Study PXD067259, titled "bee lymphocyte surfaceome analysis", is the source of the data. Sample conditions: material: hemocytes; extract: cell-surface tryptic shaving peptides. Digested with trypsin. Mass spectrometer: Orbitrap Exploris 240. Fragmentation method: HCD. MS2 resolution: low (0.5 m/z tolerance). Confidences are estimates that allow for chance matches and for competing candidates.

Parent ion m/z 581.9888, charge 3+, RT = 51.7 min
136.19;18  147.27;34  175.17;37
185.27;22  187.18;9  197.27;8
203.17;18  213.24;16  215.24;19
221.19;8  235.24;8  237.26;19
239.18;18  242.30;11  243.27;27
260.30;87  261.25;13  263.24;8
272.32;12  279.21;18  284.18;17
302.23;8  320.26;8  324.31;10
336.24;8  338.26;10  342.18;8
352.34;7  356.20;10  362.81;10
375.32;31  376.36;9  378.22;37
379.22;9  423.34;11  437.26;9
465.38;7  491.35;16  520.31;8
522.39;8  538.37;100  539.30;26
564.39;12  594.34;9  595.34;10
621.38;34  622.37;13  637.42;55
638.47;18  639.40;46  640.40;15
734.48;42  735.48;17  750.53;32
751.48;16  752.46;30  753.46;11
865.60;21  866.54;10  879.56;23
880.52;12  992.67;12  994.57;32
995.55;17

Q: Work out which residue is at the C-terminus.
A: The residue is lysine (K).

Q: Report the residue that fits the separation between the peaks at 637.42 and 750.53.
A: Subtraction gives 113.11, which matches the residue mass of leucine or isoleucine (L/I) (113.08).

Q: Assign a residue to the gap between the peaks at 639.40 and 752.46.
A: The spacing comes out at 113.06. That corresponds to leucine or isoleucine (L/I), residue mass 113.08.

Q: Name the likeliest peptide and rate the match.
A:
* DSVVHTILELVYDIK: 99%

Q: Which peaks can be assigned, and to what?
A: {"immonium Y": 136.19, "y1": 147.27, "a2": 175.17, "b2": 203.17, "y2-H2O": 242.30, "y2-NH3": 243.27, "y2": 260.30, "b3-H2O": 284.18, "b3": 302.23, "b6 2+": 320.26, "y3": 375.32, "y3 iso1": 376.36, "y4 or b5": 538.37, "b6-H2O": 621.38, "b6-H2O iso1": 622.37, "y5": 637.42, "y5 iso1": 638.47, "b6": 639.40, "b6 iso1": 640.40, "y6": 750.53, "y6 iso1": 751.48, "b7": 752.46, "b7 iso1": 753.46, "b8": 865.60, "b8 iso1": 866.54, "y7": 879.56, "y7 iso1": 880.52, "y8": 992.67, "b9": 994.57, "b9 iso1": 995.55}

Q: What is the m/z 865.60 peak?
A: m/z 865.60 represents b8, namely the first 8 residues (DSVVHTIL), charge 1+.